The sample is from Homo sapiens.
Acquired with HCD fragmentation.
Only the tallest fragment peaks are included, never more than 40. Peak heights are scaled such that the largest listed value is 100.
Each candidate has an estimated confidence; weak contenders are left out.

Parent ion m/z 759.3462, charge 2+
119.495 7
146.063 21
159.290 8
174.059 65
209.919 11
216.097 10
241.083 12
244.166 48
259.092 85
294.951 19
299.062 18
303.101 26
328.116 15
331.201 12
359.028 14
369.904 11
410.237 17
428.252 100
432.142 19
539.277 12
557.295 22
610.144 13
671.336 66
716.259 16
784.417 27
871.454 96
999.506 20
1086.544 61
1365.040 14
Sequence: (+42.01)-MEESQSLNEPSPK
Reliability: 99%
Modified residues: acetylation on the N-terminus
Chemical formula: C62H100N16O26S
Calculated mass: 1516.6715 Da
Mass error: +4.2 ppm
Source protein: LON peptidase N-terminal domain and RING finger protein 1 (LONRF1, Q17RB8)
Protein's organism: Homo sapiens
Ions assigned:
a1 146.06
b1 174.06
internal SQ 216.10
internal EE-H2O 241.08
y2 244.17
internal EE 259.09
b2 303.10
y3 331.20
y4-H2O 410.24
y4 428.25
b3 432.14
y5 557.30
y6 671.34
b6-H2O 716.26
y7 784.42
y8 871.45
y9 999.51
y10 1086.54